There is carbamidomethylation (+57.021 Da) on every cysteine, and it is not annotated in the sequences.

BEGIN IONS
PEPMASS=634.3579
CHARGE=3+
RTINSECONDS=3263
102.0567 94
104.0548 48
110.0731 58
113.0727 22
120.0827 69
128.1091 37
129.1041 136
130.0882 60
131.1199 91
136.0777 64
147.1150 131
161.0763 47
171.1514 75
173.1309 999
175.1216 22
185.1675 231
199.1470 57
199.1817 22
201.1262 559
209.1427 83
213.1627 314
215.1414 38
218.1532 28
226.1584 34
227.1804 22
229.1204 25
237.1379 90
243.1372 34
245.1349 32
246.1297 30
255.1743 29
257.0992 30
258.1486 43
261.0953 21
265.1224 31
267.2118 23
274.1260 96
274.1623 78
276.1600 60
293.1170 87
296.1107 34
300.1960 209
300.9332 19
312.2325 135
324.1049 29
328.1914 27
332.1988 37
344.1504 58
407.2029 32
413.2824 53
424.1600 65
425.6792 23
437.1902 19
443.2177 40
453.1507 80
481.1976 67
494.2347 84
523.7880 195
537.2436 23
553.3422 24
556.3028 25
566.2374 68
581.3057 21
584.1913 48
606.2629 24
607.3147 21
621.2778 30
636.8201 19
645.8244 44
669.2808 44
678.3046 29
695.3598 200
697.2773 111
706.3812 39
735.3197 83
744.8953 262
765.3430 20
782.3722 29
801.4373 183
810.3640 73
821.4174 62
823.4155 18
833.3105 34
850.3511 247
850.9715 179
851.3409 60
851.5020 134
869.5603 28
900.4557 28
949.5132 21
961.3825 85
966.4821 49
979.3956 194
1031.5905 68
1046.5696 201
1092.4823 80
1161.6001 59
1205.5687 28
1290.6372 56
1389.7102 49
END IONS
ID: SIVLVVEDPKDVISMEK
How sure: 99%
Alternatives: none found
Modifications: none; Intensity explained: 61%; From protein: Recombination protein RecR (recR, A0AAW8R5T0); Organism: Carnobacterium divergens; Observed mass: 1900.052 Da
Peak labels:
- imm. E, 102.0567
- imm. M, 104.0548
- y1-H2O, 129.1041
- y1-NH3, 130.0882
- y1, 147.1150
- int(VV-CO), 171.1514
- a2, 173.1309
- int(IV-CO), 185.1675
- int(VV), 199.1470
- b2, 201.1262
- int(IV), 213.1627
- int(PK), 226.1584
- int(VE), 229.1204
- y2-H2O, 258.1486
- int(ME), 261.0953
- y2, 276.1600
- b3, 300.1960
- int(VLV), 312.2325
- int(VVE), 328.1914
- int(VED), 344.1504
- y3, 407.2029
- b4, 413.2824
- int(VVED), 443.2177
- y4, 494.2347
- y9²⁺, 523.7880
- int(PKDVI), 553.3422
- y10²⁺, 581.3057
- y5, 607.3147
- y11-H2O²⁺, 636.8201
- y11²⁺, 645.8244
- y12²⁺, 695.3598
- y13²⁺, 744.8953
- y14²⁺, 801.4373
- y7, 821.4174
- y15²⁺, 850.9715
- y8, 949.5132
- y9, 1046.5696
- y10, 1161.6001
- y11, 1290.6372
- y12, 1389.7102

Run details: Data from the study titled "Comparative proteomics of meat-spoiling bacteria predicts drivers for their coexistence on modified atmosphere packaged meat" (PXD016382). Sample details: material: bacterial cells; medium: meat simulation medium; time: exponential growth phase. Enzymatic digestion was performed using trypsin. Tandem mass spectra were obtained on Q Exactive HF-X by means of HCD fragmentation.